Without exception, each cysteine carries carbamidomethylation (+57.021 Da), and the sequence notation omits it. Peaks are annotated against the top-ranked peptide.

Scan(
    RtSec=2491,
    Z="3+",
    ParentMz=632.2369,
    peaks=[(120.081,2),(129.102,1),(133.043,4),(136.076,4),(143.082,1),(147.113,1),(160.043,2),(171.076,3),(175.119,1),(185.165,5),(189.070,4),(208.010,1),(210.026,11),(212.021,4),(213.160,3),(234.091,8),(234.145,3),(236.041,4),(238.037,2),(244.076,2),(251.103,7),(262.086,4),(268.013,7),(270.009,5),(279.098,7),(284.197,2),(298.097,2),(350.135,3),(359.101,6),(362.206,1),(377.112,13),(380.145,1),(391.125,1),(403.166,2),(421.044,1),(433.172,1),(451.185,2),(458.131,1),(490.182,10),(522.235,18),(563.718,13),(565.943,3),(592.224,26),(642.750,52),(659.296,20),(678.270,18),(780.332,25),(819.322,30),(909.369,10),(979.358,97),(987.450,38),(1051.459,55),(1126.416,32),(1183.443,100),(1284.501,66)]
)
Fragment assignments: 147.113 y1+; 234.145 y2+; 362.206 y3+; 522.235 y4+; 659.296 y5+; 819.322 y6+; 979.358 y7+; 490.182 y7++; 1126.416 y8+; 563.718 y8++; 1183.443 y9+; 592.224 y9++; 1284.501 y10+; 642.750 y10++; 678.270 y11++; 262.086 b2+; 377.112 b3+; 129.102 y1-H2O+; 244.076 b2-H2O+; 359.101 b3-H2O+; 133.043 a1+; 234.091 a2+; 251.103 int(DY-CO); 279.098 int(DY); 298.097 int(CH); 350.135 int(DYA); 380.145 int(TDY); 451.185 int(TDYA); 458.131 int(CCH); 120.081 imm(F); 136.076 imm(Y)
Possible sequences:
- CTDYATGFCCHCQSK (99%)
Modified residues: only the fixed ones; Elemental formula: C75H111N23O27S4; Cleavages seen: 13 of 14; Protein: Nidogen-2 (NID2, Q14112); Residues: 501-515; Protein's organism: Homo sapiens; Precursor neutral mass: 1893.689 Da; Specificity: one end was not made by the enzyme

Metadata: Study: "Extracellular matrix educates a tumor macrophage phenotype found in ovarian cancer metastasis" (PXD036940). Biological source: Homo sapiens. Conditions of this sample: clinical group: ovarian cancer metastasis; extract: ECM enrichment, urea solubilization, trypsin digest. The proteins were cleaved with trypsin. Instrument for these spectra: Q Exactive.